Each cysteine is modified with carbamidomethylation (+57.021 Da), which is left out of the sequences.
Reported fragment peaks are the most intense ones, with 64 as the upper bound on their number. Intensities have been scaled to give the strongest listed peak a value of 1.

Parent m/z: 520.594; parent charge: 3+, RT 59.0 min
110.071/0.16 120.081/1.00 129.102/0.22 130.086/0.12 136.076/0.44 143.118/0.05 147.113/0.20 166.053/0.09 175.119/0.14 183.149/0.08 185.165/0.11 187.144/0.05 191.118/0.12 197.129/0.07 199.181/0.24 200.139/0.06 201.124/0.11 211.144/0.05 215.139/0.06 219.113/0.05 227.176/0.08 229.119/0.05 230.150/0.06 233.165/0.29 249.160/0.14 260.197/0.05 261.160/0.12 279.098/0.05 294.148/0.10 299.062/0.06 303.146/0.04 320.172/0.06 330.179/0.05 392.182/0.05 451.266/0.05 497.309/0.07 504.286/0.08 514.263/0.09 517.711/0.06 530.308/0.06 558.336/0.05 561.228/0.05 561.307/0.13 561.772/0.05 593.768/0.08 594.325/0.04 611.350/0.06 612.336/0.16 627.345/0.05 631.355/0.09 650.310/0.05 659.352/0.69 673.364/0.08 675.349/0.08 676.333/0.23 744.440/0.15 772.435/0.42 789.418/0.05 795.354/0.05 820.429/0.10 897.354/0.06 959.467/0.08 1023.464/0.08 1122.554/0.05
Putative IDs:
1) FLIYDLDKEEM(+15.99)K: 0.85
Molecular formula: C71H110N14O23S; Calculated mass: 1558.7589 Da; Share of listed intensity explained: 37%; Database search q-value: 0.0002; Species: Dehalobacter restrictus; Neutral mass: 1558.760 Da
Assignments: y1 (147.113); y2 (294.148); y6 (795.354); y8 (1023.464); y9++ (593.768); y10++ (650.310); b2 (261.160); y1-H2O (129.102); y1-NH3 (130.086); y2-CH4SO (230.150); y8-CH4SO (959.467); y9-CH4SO++ (561.772); a2 (233.165); internal IYD (392.182); Imm-F (120.081); Imm-Y (136.076)

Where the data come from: Sampled organism(s): Dehalobacter restrictus. Proteolysis: trypsin. Peptides were fragmented with HCD and the spectra were recorded on Orbitrap Exploris 480.